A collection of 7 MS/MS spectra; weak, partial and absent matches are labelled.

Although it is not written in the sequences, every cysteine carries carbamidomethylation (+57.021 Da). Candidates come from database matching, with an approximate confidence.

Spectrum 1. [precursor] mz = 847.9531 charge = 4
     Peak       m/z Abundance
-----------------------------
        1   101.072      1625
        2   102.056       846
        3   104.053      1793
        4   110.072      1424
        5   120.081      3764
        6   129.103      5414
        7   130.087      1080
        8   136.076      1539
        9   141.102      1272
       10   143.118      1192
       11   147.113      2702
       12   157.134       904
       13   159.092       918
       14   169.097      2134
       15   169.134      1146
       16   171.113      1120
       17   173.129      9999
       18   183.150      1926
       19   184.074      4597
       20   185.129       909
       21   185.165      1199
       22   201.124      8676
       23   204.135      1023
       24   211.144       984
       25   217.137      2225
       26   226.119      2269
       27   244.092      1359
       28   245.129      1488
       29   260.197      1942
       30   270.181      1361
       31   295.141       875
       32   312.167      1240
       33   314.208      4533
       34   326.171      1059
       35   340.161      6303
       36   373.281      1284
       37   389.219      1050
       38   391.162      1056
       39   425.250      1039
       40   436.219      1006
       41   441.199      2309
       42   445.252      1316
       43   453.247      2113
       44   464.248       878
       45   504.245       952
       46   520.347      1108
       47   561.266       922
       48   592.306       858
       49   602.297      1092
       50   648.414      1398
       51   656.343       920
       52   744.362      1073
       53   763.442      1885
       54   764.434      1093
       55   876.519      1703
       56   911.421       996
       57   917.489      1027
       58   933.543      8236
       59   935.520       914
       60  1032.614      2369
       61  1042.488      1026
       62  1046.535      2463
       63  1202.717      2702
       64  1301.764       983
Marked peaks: 147.113 (y1 +K), 260.197 (y2 +L), 373.281 (y3 +L), 520.347 (y4 +F), 648.414 (y5 +Q), 763.442 (y6 +D), 876.519 (y7 +I), 933.543 (y8 +G), 1032.614 (y9 +V), 1202.717 (y11 +GL), 1301.764 (y12 +V), 201.124 (b2 +TV), 314.208 (b3 +L), 445.252 (b4 +M), 917.489 (b9), 1046.535 (b10 +E), 129.103 (y1-H2O), 130.087 (y1-NH3), 173.129 (a2), 141.102 (int PA-CO), 143.118 (int GL-CO), 169.097 (int PA), 171.113 (int GL), 183.150 (int PI-CO), 211.144 (int PI), 226.119 (int PAG), 244.092 (int DQ), 270.181 (int IVG), 326.171 (int VEP), 340.161 (int PAGN), 389.219 (int QFL), 391.162 (int DQF), 441.199 (int PIDD), 453.247 (int PAGNI), 504.245 (int IDQF), 101.072 (imm Q), 102.056 (imm E), 104.053 (imm M), 120.081 (imm F)
Candidate: TVLMMGGKVEPIDDM(+15.99)PAGNIVGLVGIDQFLLK at M+2 (90%) / TVLMMGGKVEPIDDM(+15.99)PAGN(+0.98)IVGLVGIDQFLLK at M+1 (5%)

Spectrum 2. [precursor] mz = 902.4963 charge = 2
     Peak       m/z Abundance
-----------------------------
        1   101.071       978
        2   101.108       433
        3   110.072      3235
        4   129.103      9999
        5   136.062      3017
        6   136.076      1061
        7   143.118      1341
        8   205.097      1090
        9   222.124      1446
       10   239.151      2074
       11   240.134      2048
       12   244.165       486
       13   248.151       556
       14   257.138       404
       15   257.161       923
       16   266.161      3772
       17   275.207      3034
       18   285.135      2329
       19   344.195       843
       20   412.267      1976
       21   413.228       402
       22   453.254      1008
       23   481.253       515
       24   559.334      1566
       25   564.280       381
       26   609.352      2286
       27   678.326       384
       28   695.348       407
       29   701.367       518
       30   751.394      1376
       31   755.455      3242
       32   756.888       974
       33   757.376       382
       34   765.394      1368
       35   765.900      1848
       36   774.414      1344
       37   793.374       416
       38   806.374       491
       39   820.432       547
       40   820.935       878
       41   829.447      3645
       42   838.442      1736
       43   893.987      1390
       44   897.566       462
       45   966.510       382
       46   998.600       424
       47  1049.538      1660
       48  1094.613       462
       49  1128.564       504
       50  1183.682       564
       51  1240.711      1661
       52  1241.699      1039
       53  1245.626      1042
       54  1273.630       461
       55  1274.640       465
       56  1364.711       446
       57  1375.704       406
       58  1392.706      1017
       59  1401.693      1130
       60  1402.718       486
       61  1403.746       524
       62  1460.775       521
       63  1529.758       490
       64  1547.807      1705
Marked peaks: 275.207 (y2 +KK), 412.267 (y3 +H), 559.334 (y4 +F), 755.455 (y6 +PV), 897.566 (y7 +K(+14.02)), 998.600 (y8 +T), 1183.682 (y10 +GQ), 1240.711 (y11 +G), 1460.775 (y13 +GY), 1547.807 (y14 +S), 774.414 (y14++), 838.442 (y15++ +Q), 257.161 (b2 +KQ), 344.195 (b3 +S), 564.280 (b5 +GY), 678.326 (b7 +GG), 806.374 (b8 +Q), 1049.538 (b10 +TK(+14.02)), 1392.706 (b13 +PVF), 1529.758 (b14 +H), 765.394 (b14++), 829.447 (b15++ +K), 129.103 (y1-H2O), 765.900 (y14-NH3++), 239.151 (b2-H2O), 240.134 (b2-NH3), 1128.564 (b11-H2O), 1375.704 (b13-NH3), 756.888 (b14-NH3++), 820.432 (b15-H2O++), 820.935 (b15-NH3++), 101.108 (a1), 893.987 (parent-NH3++), 244.165 (int TK(+14.02)), 257.138 (int FH-CO), 266.161 (int HK), 285.135 (int FH), 413.228 (int FHK), 481.253 (int PVFH), 609.352 (int PVFHK), 101.071 (imm Q), 110.072 (imm H), 136.076 (imm Y)
Candidate: KQSGYGGQTK(+14.02)PVFHKK (90%)

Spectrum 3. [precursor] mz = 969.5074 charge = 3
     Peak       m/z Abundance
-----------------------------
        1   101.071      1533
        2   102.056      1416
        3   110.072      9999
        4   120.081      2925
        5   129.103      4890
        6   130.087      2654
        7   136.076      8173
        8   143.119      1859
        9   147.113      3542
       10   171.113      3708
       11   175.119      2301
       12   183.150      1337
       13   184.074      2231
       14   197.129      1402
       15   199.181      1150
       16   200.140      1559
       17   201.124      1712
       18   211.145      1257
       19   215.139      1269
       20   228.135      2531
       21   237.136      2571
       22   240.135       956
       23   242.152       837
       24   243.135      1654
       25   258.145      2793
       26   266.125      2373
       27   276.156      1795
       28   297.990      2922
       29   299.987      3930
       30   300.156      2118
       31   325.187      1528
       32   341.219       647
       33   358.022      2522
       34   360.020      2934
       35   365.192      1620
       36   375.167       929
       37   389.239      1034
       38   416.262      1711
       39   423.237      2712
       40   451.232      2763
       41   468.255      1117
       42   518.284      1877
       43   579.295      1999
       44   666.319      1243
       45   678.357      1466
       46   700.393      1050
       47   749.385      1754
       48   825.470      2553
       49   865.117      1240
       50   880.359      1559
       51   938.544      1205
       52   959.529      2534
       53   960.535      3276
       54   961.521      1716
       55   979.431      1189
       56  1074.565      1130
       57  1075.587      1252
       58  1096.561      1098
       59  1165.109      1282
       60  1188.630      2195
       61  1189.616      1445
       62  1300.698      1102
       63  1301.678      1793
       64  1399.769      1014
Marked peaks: none
Candidate: no peptide assigned

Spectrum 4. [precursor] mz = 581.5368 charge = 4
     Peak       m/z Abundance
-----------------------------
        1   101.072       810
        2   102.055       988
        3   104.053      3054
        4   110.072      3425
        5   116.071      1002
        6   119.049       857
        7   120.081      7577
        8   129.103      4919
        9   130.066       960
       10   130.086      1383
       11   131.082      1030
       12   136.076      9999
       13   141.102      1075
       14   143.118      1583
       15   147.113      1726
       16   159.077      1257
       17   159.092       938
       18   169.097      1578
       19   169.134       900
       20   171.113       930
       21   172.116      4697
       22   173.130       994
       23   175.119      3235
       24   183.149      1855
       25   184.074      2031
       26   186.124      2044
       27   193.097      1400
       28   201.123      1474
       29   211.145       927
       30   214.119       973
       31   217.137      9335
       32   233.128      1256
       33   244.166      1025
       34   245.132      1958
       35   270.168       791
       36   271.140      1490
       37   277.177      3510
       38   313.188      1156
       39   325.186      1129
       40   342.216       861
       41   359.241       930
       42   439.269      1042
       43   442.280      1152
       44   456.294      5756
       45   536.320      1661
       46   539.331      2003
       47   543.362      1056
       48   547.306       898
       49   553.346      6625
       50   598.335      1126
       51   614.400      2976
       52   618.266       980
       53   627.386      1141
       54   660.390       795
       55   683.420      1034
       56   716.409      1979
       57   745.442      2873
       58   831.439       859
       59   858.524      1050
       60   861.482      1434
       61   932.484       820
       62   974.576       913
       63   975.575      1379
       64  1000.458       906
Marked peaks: none
Candidate: not identified

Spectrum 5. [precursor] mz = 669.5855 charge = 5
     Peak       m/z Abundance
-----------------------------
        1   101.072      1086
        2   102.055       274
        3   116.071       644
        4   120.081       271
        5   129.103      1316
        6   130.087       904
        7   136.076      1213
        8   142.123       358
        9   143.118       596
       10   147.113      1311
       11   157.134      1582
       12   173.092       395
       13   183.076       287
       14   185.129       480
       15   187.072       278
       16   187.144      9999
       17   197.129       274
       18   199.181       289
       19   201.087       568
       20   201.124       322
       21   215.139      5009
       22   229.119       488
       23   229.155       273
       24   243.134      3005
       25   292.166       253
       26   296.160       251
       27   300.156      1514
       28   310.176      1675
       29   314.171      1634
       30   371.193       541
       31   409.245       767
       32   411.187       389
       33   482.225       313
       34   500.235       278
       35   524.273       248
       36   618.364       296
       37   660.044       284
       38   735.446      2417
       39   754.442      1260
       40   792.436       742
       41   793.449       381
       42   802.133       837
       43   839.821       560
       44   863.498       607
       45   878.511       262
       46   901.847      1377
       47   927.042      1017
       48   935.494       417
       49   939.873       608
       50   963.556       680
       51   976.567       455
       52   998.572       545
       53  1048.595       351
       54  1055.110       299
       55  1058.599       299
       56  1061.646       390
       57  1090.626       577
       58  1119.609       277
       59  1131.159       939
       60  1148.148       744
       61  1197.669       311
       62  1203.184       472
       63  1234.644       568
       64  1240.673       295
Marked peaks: 147.113 (y1 +K), 310.176 (y2 +Y), 409.245 (y3 +V), 524.273 (y4 +D), 735.446 (y12++), 1131.159 (y19++), 754.442 (y19+++), 802.133 (y20+++ +E(+14.02)), 839.821 (y21+++ +I), 863.498 (y22+++ +A), 901.847 (y23+++ +D), 215.139 (b2 +TL), 129.103 (y1-H2O), 130.087 (y1-NH3), 292.166 (y2-H2O), 197.129 (b2-H2O), 187.144 (a2), 157.134 (int AI-CO), 173.092 (int EA-CO), 183.076 (int EA-H2O), 185.129 (int AI), 187.072 (int DA), 201.087 (int EA), 201.124 (int ID-CO), 229.119 (int ID), 243.134 (int LE), 296.160 (int LEA-H2O), 300.156 (int AID), 314.171 (int LEA), 371.193 (int AIDA), 101.072 (imm Q), 102.055 (imm E), 136.076 (imm Y)
Candidate: TLLEAIDAIE(+14.02)PPKRPTDKPLRLPLQDVYK (15%) / TLLE(+14.02)AIDAIEPPKRPTDKPLRLPLQDVYK (15%) / TLLEAID(+14.02)AIEPPKRPTDKPLRLPLQDVYK (5%)

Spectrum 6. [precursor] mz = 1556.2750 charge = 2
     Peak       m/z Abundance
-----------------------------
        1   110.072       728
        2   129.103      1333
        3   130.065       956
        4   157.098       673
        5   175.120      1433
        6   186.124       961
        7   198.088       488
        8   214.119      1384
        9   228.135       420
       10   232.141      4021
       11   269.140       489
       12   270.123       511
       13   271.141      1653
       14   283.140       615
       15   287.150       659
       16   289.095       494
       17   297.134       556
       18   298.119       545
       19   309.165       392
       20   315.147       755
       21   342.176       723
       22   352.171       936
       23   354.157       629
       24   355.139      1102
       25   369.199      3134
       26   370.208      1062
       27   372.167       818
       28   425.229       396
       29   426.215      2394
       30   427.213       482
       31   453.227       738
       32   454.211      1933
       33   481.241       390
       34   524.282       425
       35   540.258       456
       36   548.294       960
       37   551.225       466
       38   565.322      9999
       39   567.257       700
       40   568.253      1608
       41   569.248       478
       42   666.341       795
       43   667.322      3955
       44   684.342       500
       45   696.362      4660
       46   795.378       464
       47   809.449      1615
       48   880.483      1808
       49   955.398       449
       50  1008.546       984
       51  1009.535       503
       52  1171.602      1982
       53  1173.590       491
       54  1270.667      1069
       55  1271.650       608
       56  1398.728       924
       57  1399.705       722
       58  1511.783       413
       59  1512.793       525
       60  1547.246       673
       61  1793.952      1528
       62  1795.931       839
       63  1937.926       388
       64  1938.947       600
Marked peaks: 175.120 (y1 +R), 232.141 (y2 +G), 369.199 (y3 +H), 565.322 (y5 +PV), 696.362 (y6 +M), 809.449 (y7 +I), 880.483 (y8 +A), 1008.546 (y9 +Q), 1171.602 (y10 +Y), 1270.667 (y11 +V), 1398.728 (y12 +Q), 1793.952 (y16), 315.147 (b2 +QW), 372.167 (b3 +G), 684.342 (b6 +VNV), 1938.947 (b18), 352.171 (y3-NH3), 548.294 (y5-NH3), 297.134 (b2-H2O), 298.119 (b2-NH3), 354.157 (b3-H2O), 355.139 (b3-NH3), 453.227 (b4-H2O), 454.211 (b4-NH3), 568.253 (b5-NH3), 666.341 (b6-H2O), 667.322 (b6-NH3), 795.378 (b7-NH3), 955.398 (b8-NH3), 287.150 (a2), 129.103 (int GV-CO), 157.098 (int GV), 186.124 (int VN-CO), 214.119 (int VN), 228.135 (int VQ), 271.141 (int GVN), 283.140 (int PAN), 289.095 (int QC), 342.176 (int NVQ), 370.208 (int GVNV), 524.282 (int PANLQ), 110.072 (imm H)
Candidate: QWGVNVQCLSGSPANLQVYQAIMPVHGR at M+2 (95%)

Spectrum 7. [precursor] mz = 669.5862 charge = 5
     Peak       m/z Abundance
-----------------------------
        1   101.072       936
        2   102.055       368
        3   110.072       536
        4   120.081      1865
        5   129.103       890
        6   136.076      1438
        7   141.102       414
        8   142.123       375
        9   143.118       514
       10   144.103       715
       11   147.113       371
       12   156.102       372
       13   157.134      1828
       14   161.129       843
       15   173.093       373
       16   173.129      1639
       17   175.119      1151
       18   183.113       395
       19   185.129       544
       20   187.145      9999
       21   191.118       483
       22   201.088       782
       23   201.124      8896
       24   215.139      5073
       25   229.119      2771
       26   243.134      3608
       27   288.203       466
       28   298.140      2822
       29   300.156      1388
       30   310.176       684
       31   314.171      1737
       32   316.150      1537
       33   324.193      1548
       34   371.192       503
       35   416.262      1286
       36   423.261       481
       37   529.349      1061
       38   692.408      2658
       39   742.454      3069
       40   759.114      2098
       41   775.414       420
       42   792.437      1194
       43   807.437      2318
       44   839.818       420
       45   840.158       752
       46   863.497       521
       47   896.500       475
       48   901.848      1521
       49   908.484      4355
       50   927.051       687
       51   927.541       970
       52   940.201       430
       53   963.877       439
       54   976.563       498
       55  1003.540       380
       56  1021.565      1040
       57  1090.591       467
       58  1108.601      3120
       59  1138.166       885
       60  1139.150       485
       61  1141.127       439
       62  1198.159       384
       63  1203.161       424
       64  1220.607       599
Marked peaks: 161.129 (y1 +K(+14.02)), 324.193 (y2 +Y), 423.261 (y3 +V), 742.454 (y12++), 1138.166 (y19++), 759.114 (y19+++), 839.818 (y21+++ +IE), 863.497 (y22+++ +A), 901.848 (y23+++ +D), 215.139 (b2 +TL), 143.118 (y1-H2O), 144.103 (y1-NH3), 187.145 (a2), 300.156 (int AID), 314.171 (int LEA), 371.192 (int AIDA), 101.072 (imm Q), 102.055 (imm E), 136.076 (imm Y), 840.158 (y21+++ M+1)
Candidate: TLLEAIDAIEPPKRPTDKPLRLPLQDVYK(+14.02) (30%) / TLLEAIDAIEPPKRPTDKPLR(+14.02)LPLQDVYK (5%)

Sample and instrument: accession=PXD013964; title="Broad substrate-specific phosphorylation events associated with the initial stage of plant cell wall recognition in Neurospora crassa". Sample origin: Neurospora crassa. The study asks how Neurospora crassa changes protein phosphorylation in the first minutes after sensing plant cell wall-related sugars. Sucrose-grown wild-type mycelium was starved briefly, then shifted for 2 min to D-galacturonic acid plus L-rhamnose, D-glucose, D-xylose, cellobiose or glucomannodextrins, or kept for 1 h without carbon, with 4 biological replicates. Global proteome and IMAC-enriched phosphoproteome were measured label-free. Sample conditions: strain: FGSC 2489; genotype: wild type; medium: Vogel's salts, pre-grown on 2% sucrose; treatment: D-galacturonic acid + L-rhamnose; dose: 1 mM each; time: 2 minute. The peptides result from digestion with trypsin. The instrument was Q Exactive.